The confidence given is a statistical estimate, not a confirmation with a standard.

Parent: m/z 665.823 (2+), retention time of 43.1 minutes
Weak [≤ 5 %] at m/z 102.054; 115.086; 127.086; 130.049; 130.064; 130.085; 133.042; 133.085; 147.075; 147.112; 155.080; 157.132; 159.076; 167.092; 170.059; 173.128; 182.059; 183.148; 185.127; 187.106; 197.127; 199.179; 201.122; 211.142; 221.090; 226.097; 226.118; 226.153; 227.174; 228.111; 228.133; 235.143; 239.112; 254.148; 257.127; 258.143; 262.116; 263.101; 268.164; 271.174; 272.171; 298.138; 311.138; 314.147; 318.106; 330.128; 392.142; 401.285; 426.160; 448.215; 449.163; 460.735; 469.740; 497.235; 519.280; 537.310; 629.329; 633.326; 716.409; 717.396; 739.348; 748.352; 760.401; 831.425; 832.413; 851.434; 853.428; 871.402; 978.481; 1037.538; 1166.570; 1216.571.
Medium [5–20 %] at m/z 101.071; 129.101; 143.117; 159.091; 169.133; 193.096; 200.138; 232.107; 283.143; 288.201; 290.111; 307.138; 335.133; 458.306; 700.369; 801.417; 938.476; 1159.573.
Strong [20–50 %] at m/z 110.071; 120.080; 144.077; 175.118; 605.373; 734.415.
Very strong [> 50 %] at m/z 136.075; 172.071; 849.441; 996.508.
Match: [+57.0215]-GGYFDEFGIIR
Estimated confidence: likely, 70%
Observed mass: 1329.631 Da
Peak annotations: 102.054: imm(E), 120.080: imm(F), 136.075: imm(Y), 144.077: a2, 172.071: b2, 175.118: y1, 193.096: int. GY-CO, 199.179: int. II-CO, 221.090: int. GY, 227.174: int. II, 263.101: int. FD, 271.174: y2-NH3, 283.143: int. YF-CO, 288.201: y2, 307.138: a3, 311.138: int. YF, 335.133: b3, 392.142: int. FDE, 401.285: y3, 426.160: int. YFD, 449.163: int. DEFG, 458.306: y4, 605.373: y5, 716.409: y6-H2O, 734.415: y6, 831.425: y7-H2O, 832.413: y7-NH3, 849.441: y7, 996.508: y8, 1159.573: y9

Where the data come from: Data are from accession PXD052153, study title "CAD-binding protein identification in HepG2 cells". The origin of the sample is Homo sapiens. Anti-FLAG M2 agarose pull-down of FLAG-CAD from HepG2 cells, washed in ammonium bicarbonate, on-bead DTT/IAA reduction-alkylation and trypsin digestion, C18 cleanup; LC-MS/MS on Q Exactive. Sample conditions: strain: HepG2; material: cell lysate; genotype: stable expression of FLAG-tagged CAD; treatment: pull-down with bait FLAG-CAD; extract: anti-FLAG M2 affinity purification, on-bead tryptic digest. Protease for the digest: trypsin. Instrument: Q Exactive; fragmentation: HCD.